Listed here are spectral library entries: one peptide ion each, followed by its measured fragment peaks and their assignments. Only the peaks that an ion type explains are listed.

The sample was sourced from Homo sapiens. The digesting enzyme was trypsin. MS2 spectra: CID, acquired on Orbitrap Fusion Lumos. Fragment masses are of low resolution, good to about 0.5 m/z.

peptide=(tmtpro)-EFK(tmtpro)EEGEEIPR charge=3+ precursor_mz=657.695
255.10 : 106 = y2-NH3
272.14 : 84 = y2
385.27 : 279 = y3
434.21 : 86 = b1
514.30 : 327 = y4
572.01 : 466 = b4^2
636.48 : 276 = b5^2
700.46 : 121 = y6
729.56 : 384 = b7^2
769.62 : 276 = y10^2
794.19 : 999 = b8^2
829.38 : 146 = y7
850.63 : 322 = b9^2
958.39 : 68 = y8
Match confidence: high, 99%

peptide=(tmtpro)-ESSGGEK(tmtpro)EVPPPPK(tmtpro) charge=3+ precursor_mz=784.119
323.26 : 34 = y3^2
371.92 : 48 = y4^2
420.46 : 171 = y5^2
451.27 : 29 = y1
548.34 : 37 = y2
645.32 : 130 = y3
646.28 : 50 = y3 isotope
707.07 : 159 = b8^2
742.51 : 151 = y4
743.41 : 30 = y4 isotope
750.58 : 21 = y8^2
756.56 : 999 = b9^2
805.10 : 93 = b10^2
839.46 : 517 = y5
840.45 : 225 = y5 isotope
853.67 : 41 = b11^2
1511.77 : 126 = b9
1512.82 : 104 = b9 isotope
Match confidence: high, 99%

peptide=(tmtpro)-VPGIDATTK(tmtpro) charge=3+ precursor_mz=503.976
404.35 : 36 = b1
429.33 : 117 = b6^2
451.34 : 259 = y1
452.40 : 42 = y1 isotope
470.82 : 60 = b7-H2O^2
479.93 : 338 = b7^2
483.38 : 35 = b2-H2O
498.08 : 999 = precursor-H2O^3
521.42 : 497 = b8-H2O^2
552.39 : 193 = y2
553.43 : 34 = y2 isotope
786.44 : 18 = b5
857.43 : 17 = b6
Match confidence: high, 99%

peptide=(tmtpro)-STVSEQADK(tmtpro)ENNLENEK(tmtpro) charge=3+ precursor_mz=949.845
451.37 : 606 = y1
452.32 : 129 = y1 isotope
580.32 : 234 = y2
592.33 : 230 = b3
679.45 : 193 = b4
694.34 : 704 = y3
695.34 : 288 = y3 isotope
778.16 : 663 = b9^2
808.38 : 205 = b5
823.52 : 625 = y4
824.51 : 329 = y4 isotope
842.77 : 644 = b10^2
863.39 : 575 = y9^2
899.66 : 256 = b11^2
936.54 : 494 = y5 or b6
1007.60 : 212 = b7
1008.57 : 164 = b7 isotope
1013.24 : 666 = b13^2
1122.57 : 999 = b8
1128.79 : 313 = y14^2
1164.56 : 214 = y7
1293.68 : 176 = y8
1294.68 : 168 = y8 isotope
Match confidence: high, 99%

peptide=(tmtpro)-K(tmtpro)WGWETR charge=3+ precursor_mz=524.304
175.06 : 29 = y1
259.16 : 24 = y2-NH3
276.12 : 394 = y2
369.34 : 81 = b1^2
462.49 : 47 = b2^2
518.35 : 34 = precursor-H2O^3
583.82 : 68 = b4^2
648.46 : 999 = b5^2 or y5
690.08 : 20 = b6-H2O^2
699.00 : 98 = b6^2
834.40 : 35 = y6
Match confidence: high, 98%